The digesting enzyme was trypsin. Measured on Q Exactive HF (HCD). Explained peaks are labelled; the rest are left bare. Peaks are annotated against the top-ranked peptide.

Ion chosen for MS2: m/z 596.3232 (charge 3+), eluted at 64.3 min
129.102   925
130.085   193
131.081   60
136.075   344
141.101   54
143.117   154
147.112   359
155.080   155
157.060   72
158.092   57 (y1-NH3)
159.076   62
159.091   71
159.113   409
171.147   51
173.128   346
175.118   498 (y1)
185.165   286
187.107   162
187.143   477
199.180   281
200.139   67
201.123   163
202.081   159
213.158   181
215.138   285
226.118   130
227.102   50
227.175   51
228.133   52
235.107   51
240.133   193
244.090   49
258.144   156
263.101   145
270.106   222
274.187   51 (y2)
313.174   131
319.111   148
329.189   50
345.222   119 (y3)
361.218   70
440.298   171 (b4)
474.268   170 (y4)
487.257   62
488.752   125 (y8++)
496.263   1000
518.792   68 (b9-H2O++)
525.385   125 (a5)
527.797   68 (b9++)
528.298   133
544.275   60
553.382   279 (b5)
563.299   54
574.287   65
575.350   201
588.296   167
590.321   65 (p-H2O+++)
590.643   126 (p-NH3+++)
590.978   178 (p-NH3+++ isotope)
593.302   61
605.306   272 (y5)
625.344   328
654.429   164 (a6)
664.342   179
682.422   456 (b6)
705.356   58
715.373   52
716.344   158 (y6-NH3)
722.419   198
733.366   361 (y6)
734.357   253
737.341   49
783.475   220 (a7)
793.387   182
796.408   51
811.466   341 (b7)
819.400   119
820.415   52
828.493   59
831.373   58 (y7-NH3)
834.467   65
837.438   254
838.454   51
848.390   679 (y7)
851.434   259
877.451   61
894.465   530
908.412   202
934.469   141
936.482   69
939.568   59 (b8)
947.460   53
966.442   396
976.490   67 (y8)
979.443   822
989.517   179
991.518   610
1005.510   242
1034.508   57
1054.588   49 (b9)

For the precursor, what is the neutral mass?
The expression (m/z − 1.00728) × 3 evaluates to 1785.948 Da.

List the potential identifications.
{"RLGLLEEKDQMEAVR": "very high"}
Probable co-eluting peptide: SNPGDFTLSVR [z=2] - 202.081 = b2, 361.218 = y3, 575.350 = y5, 722.419 = y6, 894.465 = y8, 991.518 = y9